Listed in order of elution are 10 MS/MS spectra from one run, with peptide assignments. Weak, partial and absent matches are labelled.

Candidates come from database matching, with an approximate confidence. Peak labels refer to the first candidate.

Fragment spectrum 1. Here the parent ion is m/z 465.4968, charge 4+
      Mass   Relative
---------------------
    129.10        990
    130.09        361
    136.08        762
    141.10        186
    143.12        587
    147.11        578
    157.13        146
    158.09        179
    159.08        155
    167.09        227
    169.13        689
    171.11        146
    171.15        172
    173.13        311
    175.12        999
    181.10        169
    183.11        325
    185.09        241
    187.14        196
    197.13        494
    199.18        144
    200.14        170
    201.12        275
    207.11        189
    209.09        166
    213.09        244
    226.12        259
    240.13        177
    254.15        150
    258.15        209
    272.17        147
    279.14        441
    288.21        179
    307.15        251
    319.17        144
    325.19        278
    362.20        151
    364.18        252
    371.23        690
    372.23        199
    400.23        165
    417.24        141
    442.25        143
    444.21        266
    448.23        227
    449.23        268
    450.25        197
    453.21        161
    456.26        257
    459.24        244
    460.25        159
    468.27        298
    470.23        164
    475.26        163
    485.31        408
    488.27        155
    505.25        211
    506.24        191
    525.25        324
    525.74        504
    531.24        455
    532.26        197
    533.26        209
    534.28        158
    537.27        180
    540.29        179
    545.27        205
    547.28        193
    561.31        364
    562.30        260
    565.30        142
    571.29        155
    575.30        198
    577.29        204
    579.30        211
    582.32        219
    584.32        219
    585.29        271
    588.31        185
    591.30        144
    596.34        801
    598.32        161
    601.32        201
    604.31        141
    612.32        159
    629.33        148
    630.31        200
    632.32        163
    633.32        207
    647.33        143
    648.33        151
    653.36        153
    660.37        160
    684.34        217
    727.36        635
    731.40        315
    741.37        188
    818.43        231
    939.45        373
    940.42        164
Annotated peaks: no ion series assigned
Sequence: unknown

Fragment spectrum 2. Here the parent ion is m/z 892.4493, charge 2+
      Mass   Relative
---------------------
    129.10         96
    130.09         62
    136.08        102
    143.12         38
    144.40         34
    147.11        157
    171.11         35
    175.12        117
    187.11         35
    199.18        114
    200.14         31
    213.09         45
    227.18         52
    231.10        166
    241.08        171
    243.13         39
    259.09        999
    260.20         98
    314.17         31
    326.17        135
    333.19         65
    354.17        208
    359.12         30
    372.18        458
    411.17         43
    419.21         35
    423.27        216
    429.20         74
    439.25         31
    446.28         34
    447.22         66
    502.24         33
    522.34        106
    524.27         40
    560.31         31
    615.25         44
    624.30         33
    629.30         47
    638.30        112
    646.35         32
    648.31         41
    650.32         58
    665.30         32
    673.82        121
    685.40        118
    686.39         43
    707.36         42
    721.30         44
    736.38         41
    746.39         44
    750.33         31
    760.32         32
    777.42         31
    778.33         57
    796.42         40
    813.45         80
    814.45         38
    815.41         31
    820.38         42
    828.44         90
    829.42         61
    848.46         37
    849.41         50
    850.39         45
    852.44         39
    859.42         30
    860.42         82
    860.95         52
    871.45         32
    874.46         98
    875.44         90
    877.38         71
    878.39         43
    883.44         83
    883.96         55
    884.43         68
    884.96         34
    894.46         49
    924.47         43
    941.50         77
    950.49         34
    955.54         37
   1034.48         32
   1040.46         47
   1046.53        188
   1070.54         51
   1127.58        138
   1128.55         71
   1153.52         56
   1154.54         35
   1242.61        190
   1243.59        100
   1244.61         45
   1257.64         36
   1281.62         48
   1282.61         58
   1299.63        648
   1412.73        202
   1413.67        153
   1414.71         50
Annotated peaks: y1-H2O at 129.10, y1-NH3 at 130.09, imm(Y) at 136.08, internal-IG-CO at 143.12, y1 at 147.11, internal-IG at 171.11, internal-II-CO at 199.18, internal-II at 227.18, a2 at 231.10, b2-H2O at 241.08, internal-EI at 243.13, b2 at 259.09, y2 at 260.20, b3-H2O at 354.17, internal-GN[Deamidated]GE at 359.12, b3 at 372.18, y3 at 423.27, y4 at 522.34, y11(2+) at 650.32, y5 at 685.40, y6 at 813.45, p-H2O(2+) at 883.44, y9 at 1127.58, y10 at 1242.61, y11-H2O at 1281.62, y11-NH3 at 1282.61, y11 at 1299.63, y12 at 1412.73
Sequence: EEIIGN[Deamidated]GEQQYVYLK
Confidence in the match: almost certain
Bond coverage: 11 of 14; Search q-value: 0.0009; Protein: Endoribonuclease LACTB2 (LACTB2, Q53H82); Location: 111-125; Species: Homo sapiens

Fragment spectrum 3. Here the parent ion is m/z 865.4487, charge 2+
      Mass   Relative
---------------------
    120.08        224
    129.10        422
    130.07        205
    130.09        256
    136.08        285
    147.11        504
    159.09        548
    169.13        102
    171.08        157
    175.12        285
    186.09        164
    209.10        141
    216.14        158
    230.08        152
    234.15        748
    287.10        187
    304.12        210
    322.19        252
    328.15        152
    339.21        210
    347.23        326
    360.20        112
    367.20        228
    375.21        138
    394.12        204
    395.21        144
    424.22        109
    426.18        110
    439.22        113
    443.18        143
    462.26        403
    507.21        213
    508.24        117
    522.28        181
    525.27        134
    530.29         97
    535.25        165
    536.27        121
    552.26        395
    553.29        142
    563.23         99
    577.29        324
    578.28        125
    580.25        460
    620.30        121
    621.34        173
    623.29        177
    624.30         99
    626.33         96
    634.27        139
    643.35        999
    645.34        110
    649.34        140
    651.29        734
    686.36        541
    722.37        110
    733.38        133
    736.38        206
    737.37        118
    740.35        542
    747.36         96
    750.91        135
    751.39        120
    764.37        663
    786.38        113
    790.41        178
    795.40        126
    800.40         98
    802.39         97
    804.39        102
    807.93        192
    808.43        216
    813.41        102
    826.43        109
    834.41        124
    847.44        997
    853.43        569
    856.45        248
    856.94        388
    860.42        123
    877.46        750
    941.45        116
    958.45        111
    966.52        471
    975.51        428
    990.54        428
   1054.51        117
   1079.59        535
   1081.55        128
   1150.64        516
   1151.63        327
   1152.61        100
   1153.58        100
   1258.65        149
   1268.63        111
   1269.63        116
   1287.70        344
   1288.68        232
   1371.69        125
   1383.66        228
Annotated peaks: y1-H2O at 129.10, y1-NH3 at 130.09, imm(Y) at 136.08, y1 at 147.11, internal-HA at 209.10, y2-H2O at 216.14, b2 at 230.08, y2 at 234.15, b3 at 287.10, internal-HAL at 322.19, y3 at 347.23, b4 at 443.18, y4 at 462.26, internal-IYDD at 507.21, b5-NH3 at 563.23, y5 at 577.29, b5 at 580.25, a6 at 623.29, b6-NH3 at 634.27, b6 at 651.29, a7 at 736.38, y6 at 740.35, y13(2+) at 750.91, b7 at 764.37, y14(2+) at 807.93, y14(2+) isotope at 808.43, y7 at 853.43, p-H2O(2+) at 856.45, p-NH3(2+) at 856.94, b8-NH3 at 860.42, b8 at 877.46, y8 at 966.52, b9 at 990.54, y9 at 1079.59, y10 at 1150.64, b10 at 1153.58, b11 at 1268.63, b11 isotope at 1269.63, y11 at 1287.70, b12 at 1383.66
Sequence: DNGK[Formyl]HALIIYDDLSK
Confidence in the match: highly likely
Bond coverage: 14 of 14; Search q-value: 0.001; Protein: ATP synthase F(1) complex subunit alpha, mitochondrial (ATP5F1A, P25705); Location: 302-316; Species: Homo sapiens

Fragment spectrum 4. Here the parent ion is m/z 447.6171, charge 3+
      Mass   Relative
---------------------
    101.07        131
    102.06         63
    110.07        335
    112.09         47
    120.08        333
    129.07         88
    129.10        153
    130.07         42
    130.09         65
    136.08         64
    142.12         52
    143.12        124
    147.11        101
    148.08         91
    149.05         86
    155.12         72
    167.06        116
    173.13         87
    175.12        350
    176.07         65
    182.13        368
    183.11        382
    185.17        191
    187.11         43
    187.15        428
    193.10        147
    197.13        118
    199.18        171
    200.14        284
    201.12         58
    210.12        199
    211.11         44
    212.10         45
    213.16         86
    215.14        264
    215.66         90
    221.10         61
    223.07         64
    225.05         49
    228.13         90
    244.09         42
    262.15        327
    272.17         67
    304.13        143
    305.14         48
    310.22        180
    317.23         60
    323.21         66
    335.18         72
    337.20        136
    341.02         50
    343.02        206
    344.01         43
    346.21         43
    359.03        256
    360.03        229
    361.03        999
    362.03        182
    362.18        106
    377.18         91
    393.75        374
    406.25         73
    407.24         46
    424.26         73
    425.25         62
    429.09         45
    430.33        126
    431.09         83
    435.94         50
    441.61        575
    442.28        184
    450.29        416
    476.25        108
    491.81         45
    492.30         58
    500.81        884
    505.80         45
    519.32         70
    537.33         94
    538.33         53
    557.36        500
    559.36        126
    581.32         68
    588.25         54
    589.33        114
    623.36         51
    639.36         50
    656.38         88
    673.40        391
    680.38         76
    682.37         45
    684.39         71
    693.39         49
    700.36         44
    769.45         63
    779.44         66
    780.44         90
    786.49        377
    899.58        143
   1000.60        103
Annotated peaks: a1 at 101.07, imm(E) at 102.06, imm(R-NH3) at 112.09, y1 at 175.12, a2 at 200.14, b2-H2O at 210.12, y3(2+) at 215.66, b2 at 228.13, y2 at 317.23, b3-H2O at 323.21, y5(2+) at 337.20, y6(2+) at 393.75, b4-H2O at 424.26, b4-NH3 at 425.25, p-H2O(3+) at 441.61, y7(2+) at 450.29, y8-H2O(2+) at 491.81, y8-NH3(2+) at 492.30, y8(2+) at 500.81, b5-NH3 at 538.33, y9(2+) at 557.36, y4 at 559.36, y5-NH3 at 656.38, y5 at 673.40, y6-NH3 at 769.45, y6 at 786.49, y7 at 899.58
Sequence: QVITLLNELK[Methyl]R
Confidence in the match: highly likely
Bond coverage: 9 of 10; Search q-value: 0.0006; Protein: 3-ketoacyl-CoA thiolase, peroxisomal (ACAA1, P09110); Location: 386-396; Species: Homo sapiens

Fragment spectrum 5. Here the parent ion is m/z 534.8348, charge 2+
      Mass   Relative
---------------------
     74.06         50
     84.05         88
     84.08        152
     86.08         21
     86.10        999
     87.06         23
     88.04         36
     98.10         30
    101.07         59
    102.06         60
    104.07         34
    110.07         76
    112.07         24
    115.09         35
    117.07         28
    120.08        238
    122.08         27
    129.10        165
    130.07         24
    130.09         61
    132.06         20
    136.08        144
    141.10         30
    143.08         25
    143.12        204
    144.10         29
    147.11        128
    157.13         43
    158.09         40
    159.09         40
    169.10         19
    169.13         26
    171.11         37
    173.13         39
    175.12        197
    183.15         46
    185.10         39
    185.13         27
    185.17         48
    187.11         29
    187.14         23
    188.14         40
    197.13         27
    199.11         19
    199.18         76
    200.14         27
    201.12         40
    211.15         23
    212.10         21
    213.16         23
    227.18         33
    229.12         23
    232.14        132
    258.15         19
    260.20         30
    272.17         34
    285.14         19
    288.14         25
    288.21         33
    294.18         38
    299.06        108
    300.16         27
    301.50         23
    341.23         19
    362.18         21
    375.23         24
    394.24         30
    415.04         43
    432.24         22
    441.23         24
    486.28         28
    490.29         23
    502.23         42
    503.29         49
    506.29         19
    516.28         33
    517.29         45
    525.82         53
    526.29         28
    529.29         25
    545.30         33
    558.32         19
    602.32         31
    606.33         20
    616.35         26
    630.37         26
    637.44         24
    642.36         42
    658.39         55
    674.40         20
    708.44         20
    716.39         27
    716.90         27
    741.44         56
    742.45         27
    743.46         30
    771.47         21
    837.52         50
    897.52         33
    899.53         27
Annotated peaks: imm(E-H2O) at 84.05, imm(L/I) at 86.10, imm(E) at 102.06, y1-NH3 at 158.09, y1 at 175.12, b1 at 185.10, y2 at 232.14, b3-NH3 at 394.24, p-H2O(2+) at 525.82, y5 at 545.30, b5 at 637.44, y6 at 658.39, y7 at 771.47, b7 at 837.52
Sequence: [Formyl]-RIILLAEGR
Confidence in the match: more likely than not

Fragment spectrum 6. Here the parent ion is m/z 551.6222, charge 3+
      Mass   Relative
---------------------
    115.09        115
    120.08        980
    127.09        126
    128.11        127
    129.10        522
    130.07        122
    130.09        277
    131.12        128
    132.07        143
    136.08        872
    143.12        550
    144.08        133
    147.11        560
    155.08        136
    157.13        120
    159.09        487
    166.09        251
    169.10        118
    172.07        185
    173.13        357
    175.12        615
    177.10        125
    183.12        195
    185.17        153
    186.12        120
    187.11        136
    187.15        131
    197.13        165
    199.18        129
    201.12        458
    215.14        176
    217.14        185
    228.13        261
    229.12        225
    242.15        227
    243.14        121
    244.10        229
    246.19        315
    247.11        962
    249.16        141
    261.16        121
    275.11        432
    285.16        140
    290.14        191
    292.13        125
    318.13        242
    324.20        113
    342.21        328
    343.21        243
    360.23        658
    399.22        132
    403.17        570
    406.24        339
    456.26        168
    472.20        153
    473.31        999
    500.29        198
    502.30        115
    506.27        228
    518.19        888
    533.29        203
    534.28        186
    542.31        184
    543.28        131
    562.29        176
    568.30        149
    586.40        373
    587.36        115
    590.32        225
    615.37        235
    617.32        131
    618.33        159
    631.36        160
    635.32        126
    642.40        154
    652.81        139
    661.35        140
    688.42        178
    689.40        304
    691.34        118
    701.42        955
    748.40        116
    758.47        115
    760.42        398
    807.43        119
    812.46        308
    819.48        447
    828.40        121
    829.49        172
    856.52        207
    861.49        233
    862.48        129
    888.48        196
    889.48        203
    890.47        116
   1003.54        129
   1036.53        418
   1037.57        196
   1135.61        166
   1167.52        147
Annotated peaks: imm(F) at 120.08, y1-H2O at 129.10, y1-NH3 at 130.09, y1 at 147.11, imm(W) at 159.09, a2 at 173.13, b2-H2O at 183.12, b2 at 201.12, y10(2+) at 568.30, b5 at 617.32, y11(2+) at 661.35, y7 at 760.42, y9 at 1036.53, y10 at 1135.61
Sequence: VTMWVFEEDIGGK[Methyl]K
Confidence in the match: less likely
Lower-ranked matches: VTMWVFEE[Methyl]DIGGKK [less likely]; VTMWVFEED[Methyl]IGGKK [less likely]

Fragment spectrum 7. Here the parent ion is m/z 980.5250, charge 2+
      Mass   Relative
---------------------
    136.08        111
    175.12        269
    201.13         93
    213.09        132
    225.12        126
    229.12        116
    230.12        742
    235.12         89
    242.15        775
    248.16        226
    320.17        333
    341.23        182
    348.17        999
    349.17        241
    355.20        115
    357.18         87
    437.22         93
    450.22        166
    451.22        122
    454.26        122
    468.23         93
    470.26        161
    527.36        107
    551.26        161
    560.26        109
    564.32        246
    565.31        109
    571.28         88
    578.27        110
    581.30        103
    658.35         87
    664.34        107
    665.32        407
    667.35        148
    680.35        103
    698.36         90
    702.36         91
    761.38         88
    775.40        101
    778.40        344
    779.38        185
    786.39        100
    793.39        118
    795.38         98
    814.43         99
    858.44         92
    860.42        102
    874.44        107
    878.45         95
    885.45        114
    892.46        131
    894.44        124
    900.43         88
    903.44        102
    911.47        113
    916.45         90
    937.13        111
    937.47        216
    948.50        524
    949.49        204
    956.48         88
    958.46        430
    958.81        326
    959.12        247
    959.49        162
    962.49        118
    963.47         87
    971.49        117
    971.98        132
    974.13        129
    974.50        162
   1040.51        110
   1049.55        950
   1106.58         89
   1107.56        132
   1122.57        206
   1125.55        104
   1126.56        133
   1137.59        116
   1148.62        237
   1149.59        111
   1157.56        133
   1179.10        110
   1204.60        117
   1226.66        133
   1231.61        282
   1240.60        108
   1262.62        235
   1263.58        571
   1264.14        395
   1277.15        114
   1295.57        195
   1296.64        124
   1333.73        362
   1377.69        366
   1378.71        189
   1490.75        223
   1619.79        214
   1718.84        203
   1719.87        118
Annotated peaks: no ion series assigned
Sequence: not identified

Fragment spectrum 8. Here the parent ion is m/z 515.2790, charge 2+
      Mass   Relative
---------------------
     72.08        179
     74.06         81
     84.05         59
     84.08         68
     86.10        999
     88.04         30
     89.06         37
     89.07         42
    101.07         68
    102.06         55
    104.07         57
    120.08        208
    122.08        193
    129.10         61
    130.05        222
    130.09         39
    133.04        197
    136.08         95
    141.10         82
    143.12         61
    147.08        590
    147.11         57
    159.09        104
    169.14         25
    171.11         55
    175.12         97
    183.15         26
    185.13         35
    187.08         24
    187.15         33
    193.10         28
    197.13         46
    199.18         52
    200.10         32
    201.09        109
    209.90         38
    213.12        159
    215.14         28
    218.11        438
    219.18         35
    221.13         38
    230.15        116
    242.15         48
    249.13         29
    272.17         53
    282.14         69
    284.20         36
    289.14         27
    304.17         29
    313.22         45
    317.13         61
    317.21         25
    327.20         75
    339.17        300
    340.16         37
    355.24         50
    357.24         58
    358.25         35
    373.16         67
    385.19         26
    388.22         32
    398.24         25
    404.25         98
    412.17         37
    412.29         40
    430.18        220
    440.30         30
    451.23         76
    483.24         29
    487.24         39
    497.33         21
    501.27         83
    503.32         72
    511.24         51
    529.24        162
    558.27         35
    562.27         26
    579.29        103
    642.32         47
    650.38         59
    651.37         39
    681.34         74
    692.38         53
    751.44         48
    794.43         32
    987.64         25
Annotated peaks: imm(V) at 72.08, imm(Q-NH3) at 84.05, imm(L/I) at 86.10, imm(Q) at 101.07, y1-NH3 at 130.05, imm(C(cam)) at 133.04, internal-IG-CO at 143.12, y1 at 147.08, internal-IG at 171.11, a2 at 185.13, y2-H2O at 200.10, y2-NH3 at 201.09, b2 at 213.12, y2 at 218.11, internal-GIA at 242.15, internal-IGI at 284.20, internal-C[Carbamidomethyl]GV at 317.13, internal-GVIG at 327.20, internal-IGIA at 355.24, b3 at 373.16, y4 at 388.22, b4-H2O at 412.17, b4 at 430.18, b5-H2O at 511.24, b5 at 529.24, b6 at 642.32, b7-H2O at 681.34, b8-H2O at 794.43
Sequence: [Formyl]-LAC[Carbamidomethyl]GVIGIAQ
Confidence in the match: highly likely
Bond coverage: 7 of 9; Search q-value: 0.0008; Protein: Superoxide dismutase [Cu-Zn] (SOD1, P00441); Location: 145-154; Species: Homo sapiens

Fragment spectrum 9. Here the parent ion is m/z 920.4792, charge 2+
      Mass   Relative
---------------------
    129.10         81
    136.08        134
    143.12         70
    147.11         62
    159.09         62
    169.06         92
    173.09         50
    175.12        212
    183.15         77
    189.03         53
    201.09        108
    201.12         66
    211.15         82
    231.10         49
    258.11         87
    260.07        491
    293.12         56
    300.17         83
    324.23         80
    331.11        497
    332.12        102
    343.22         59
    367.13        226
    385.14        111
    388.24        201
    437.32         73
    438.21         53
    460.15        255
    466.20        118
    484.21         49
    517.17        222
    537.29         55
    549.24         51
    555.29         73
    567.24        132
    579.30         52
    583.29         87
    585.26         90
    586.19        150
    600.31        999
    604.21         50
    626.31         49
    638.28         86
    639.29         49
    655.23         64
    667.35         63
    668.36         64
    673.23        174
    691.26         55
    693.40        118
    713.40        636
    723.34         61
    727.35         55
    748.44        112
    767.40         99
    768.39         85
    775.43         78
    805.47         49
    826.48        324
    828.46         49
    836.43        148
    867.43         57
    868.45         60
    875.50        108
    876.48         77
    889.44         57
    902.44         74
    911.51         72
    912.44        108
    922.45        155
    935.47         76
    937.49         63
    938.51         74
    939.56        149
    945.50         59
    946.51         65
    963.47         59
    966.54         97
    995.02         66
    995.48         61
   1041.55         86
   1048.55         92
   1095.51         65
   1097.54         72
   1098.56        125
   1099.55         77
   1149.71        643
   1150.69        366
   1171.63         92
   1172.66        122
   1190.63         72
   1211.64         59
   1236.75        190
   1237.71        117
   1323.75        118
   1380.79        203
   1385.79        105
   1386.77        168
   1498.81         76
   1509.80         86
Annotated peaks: internal-AE-CO at 173.09, y1 at 175.12, internal-PL-CO at 183.15, b1 at 189.03, internal-AE at 201.09, internal-PL at 211.15, internal-AEG at 258.11, b2 at 260.07, internal-PLL at 324.23, b3 at 331.11, y3 at 388.24, internal-PLLL at 437.32, b4 at 460.15, b5 at 517.17, y5-NH3 at 583.29, b6-H2O at 586.19, y5 at 600.31, b6 at 604.21, b7-H2O at 673.23, y6 at 713.40, y7 at 826.48, y8 at 939.56, y10 at 1149.71, y11 at 1236.75, y12 at 1323.75, y13 at 1380.79, y14 at 1509.80
Sequence: [Formyl]-C[Carbamidomethyl]AAEGSSPLLLLPDNVR
Confidence in the match: highly likely
Bond coverage: 13 of 16; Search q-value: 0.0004; Protein: Low-density lipoprotein receptor-related protein 2 (LRP2, P98164); Location: 4047-4063; Species: Homo sapiens

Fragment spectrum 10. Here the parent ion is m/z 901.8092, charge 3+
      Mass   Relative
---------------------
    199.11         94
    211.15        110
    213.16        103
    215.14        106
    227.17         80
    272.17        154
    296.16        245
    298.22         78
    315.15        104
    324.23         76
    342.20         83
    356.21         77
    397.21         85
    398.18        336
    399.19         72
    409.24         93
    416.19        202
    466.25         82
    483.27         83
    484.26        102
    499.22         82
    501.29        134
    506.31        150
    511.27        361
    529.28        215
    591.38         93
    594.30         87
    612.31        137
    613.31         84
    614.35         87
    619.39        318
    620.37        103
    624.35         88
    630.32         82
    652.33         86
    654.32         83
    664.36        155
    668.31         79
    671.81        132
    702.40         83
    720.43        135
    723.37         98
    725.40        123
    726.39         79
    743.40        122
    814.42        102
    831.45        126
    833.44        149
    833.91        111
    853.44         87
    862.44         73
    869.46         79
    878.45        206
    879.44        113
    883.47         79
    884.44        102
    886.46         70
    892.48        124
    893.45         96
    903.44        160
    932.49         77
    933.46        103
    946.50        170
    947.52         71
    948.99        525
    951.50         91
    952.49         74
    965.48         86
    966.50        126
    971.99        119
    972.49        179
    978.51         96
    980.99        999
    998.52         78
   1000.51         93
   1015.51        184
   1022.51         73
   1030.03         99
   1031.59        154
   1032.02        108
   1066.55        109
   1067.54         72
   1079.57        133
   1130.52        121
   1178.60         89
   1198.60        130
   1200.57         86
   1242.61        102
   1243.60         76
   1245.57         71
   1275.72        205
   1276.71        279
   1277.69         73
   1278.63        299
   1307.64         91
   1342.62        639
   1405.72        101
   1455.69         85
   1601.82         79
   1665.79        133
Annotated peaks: no ion series assigned
Sequence: none found

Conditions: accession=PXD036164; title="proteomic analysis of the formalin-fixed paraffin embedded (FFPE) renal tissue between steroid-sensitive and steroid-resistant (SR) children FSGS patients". Source species: Homo sapiens. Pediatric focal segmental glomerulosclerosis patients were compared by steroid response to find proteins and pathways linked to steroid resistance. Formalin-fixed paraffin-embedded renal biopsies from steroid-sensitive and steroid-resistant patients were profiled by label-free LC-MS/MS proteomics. FFPE sections deparaffinized (xylene, ethanol series), lysed/reduced/alkylated at 99°C, trypsin digested, C18 desalted; EASY-nLC 1200 C18 75 min gradient on Q Exactive HF-X, DDA, HCD. Sample details: material: kidney biopsy, formalin-fixed paraffin-embedded; clinical group: focal segmental glomerulosclerosis (children). For digestion, trypsin was used. Fragmentation: HCD.